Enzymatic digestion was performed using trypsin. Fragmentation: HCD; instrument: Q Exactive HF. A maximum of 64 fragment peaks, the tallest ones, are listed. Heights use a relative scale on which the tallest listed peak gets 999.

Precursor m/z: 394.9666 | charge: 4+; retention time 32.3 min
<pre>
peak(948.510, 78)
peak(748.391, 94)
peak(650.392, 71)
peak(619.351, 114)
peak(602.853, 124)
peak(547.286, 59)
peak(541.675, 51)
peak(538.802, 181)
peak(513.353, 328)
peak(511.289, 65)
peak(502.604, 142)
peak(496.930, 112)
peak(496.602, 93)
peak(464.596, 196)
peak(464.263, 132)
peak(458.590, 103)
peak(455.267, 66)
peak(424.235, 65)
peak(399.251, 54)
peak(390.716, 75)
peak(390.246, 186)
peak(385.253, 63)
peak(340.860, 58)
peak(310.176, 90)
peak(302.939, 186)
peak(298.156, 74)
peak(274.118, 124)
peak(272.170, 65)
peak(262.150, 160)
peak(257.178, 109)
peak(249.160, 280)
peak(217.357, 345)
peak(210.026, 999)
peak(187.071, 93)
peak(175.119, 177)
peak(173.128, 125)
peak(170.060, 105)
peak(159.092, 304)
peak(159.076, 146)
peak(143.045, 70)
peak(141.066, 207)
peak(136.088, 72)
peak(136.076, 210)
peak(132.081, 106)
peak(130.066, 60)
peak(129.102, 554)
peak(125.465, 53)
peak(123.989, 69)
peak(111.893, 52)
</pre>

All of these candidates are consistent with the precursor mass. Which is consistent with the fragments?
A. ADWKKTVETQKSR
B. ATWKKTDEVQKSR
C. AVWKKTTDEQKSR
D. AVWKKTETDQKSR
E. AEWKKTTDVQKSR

A, i.e. ADWKKTVETQKSR.

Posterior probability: 99%
Ions assigned:
ion	m/z
a2	159.076
imm. W	159.092
y1	175.119
b2	187.071
y2	262.150
y5^2	310.176
y3	390.246
y7^2	424.235
y11^3	464.263
y11^3 iso1	464.596
y12^3	502.604
y9^2	538.802
y10^2	602.853
y5	619.351
y6	748.391
y8	948.510